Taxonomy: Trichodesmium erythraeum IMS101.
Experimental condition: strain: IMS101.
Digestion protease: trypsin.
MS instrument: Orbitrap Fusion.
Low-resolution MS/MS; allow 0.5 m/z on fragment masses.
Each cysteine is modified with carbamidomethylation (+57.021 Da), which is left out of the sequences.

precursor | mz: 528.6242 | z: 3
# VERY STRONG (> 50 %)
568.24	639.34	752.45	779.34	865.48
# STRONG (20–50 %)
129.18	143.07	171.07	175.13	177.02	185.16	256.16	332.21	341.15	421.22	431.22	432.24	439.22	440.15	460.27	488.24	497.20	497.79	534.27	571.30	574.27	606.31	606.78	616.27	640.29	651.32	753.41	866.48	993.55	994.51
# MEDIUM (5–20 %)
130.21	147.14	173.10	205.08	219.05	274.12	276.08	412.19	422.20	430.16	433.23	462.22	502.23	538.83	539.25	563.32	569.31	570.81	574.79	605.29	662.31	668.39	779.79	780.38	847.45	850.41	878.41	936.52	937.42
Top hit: VATTAM[+15.9949]GALIAHVGQK
How sure: 99%
Other contenders: n/a
Elemental formula: C68H118N20O21S
Error: +0.4 ppm
Bond coverage: 12 of 15
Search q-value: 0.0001
Measured neutral mass: 1582.851 Da
Residues the ladder does not order: V1-A2, G14-Q15
What each peak is:
143.07 a2
147.14 y1
171.07 b2
332.21 y3
431.22 y4
497.20 y10^2
568.24 y5
569.31 y5+i
571.30 y11^2
606.78 y12^2
639.34 y6
640.29 y6+i
752.45 y7
753.41 y7+i
865.48 y8
866.48 y8+i
936.52 y9
993.55 y10